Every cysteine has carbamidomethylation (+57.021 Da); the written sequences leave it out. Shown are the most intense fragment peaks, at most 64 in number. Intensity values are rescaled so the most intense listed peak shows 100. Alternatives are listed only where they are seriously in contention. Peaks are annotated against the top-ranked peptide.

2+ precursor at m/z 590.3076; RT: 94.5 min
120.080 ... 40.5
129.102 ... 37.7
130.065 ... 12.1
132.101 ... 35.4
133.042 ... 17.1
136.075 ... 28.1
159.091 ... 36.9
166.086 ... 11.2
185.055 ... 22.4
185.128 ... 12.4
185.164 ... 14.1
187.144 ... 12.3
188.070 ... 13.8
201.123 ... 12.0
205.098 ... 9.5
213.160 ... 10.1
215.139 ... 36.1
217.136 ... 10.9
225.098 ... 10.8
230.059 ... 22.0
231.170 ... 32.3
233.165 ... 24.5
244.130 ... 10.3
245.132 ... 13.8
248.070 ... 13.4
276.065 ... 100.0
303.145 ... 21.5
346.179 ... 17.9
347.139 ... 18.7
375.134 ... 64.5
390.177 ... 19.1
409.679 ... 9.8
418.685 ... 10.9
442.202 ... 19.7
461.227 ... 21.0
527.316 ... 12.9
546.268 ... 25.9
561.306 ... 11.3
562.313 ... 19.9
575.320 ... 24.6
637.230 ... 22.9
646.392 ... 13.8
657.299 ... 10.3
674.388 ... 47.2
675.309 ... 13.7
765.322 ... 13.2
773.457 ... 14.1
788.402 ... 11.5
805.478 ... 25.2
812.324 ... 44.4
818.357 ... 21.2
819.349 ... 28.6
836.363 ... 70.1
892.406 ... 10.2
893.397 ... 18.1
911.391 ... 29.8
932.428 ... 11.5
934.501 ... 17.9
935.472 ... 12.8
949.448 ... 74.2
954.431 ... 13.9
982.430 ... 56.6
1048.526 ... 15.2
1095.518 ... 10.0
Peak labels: 132.101 y1, 231.170 y2, 805.478 y7, 276.065 b2, 375.134 b3, 637.230 b5, 765.322 b6, 836.363 b7, 418.685 b7(2+), 949.448 b8, 1048.526 b9, 213.160 y2-H2O, 818.357 b7-H2O, 409.679 b7-H2O(2+), 932.428 b8-NH3, 133.042 a1, 248.070 a2, 347.139 a3, 185.128 internal-AL, 244.130 internal-DK, 120.080 immonium F
Candidate peptides:
1. CDVFDKALVL 99%
Mods: only the fixed ones
Elemental formula: C53H86N12O16S
Theoretical neutral mass: 1178.6005 Da
Precursor mass error: +0.1 ppm
Share of listed intensity explained: 42%
Backbone bonds with an ion: 7 of 9
Protein's organism: Homo sapiens
Order not shown by the fragments: C1-D2, F4-D5
Probably co-isolated: YFDRDDVALEGVSHF [z=3] - 166.086 y1, 303.145 y2, 390.177 y3, 546.268 y5, 675.309 y6, 812.324 b6, 911.391 b7, 982.430 b8, 1095.518 b9

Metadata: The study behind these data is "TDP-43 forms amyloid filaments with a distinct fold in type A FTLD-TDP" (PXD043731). The biological source of the sample is Homo sapiens. The peptides result from digestion with chymotrypsin. How were the spectra acquired? On Orbitrap Eclipse, using HCD.